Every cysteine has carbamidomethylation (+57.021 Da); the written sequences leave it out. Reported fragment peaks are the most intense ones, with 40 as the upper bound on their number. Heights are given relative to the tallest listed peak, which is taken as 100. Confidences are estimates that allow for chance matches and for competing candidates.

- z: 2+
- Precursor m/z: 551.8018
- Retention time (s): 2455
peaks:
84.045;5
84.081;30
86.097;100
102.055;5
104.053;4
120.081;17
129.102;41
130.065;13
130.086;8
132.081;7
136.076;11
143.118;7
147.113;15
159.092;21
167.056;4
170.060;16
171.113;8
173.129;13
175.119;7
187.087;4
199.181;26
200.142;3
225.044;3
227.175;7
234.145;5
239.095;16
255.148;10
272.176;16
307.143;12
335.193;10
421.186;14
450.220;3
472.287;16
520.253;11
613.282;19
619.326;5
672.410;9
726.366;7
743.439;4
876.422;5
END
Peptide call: ILEQVVNCK, firm
Elemental formula: C47H83N13O15S
Share of listed intensity explained: 53%
Bonds covered: 6 of 8
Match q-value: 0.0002
Precursor neutral mass: 1101.589 Da
Order not fixed by the main ion series: E3-Q4
Assignments: 86.097 imm. L/I, 129.102 y1-H2O, 84.081 imm. K-NH3, 199.181 a2, 147.113 y1, 421.186 y3, 307.143 y2, 520.253 y4, 130.086 y1-NH3, 227.175 b2, 619.326 y5, 102.055 imm. E, 84.045 imm. E-H2O, 876.422 y7

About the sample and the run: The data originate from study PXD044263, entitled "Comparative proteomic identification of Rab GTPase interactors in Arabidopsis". The specimen is from Arabidopsis thaliana. Experimental condition: strain: Col-0; material: roots; treatment: naphthyl acetic acid; dose: 5 µM; time: 3 days after treatment (17 days growth); medium: 0.3x Murashige and Skoog, 1% sucrose, liquid; extract: anti-GFP co-immunoprecipitation of crosslinked microsomes. Digestion: trypsin. What were the spectra measured on? Q Exactive.